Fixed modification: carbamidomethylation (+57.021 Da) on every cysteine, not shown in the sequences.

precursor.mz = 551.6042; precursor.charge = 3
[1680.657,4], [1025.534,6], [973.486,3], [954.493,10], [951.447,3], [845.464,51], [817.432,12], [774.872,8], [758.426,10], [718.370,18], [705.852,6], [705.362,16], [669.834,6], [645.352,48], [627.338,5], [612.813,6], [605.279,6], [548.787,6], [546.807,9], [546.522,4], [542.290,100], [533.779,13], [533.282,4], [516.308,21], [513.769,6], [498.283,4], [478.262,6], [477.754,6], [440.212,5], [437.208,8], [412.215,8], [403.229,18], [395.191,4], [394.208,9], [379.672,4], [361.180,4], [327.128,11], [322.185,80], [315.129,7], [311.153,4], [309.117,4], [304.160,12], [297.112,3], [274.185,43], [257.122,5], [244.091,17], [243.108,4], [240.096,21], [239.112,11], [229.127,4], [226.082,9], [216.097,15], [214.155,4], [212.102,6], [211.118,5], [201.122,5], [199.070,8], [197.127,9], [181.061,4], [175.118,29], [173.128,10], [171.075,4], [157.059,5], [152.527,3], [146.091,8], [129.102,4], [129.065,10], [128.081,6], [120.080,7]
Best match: NEANGAAAHVLTDDVR (prob. 0.99)
Formula: C67H109N23O26
Calculated monoisotopic mass: 1651.7914 Da
Precursor error: -0.4 ppm
Intensity explained: 26%
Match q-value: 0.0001
Stretches of unproven order: N1-E2, G5-A6, T12-D14
Fragment annotation:
y1 175.118
a2 216.097
b2-H2O 226.082
internal-ANG 243.108
b2 244.091
y2 274.185
b3-H2O 297.112
b3 315.129
y8++ 477.754
y10++ 548.787
y5 605.279
y12++ 612.813
y13++ 669.834
y14++ 705.362
y6 718.370
y7 817.432
y8 954.493
y9 1025.534

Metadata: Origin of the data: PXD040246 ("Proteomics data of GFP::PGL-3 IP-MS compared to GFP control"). The sample is from Caenorhabditis elegans. The peptides result from digestion with trypsin. Mass spectrometer: Orbitrap Exploris 480. Fragmentation method: HCD.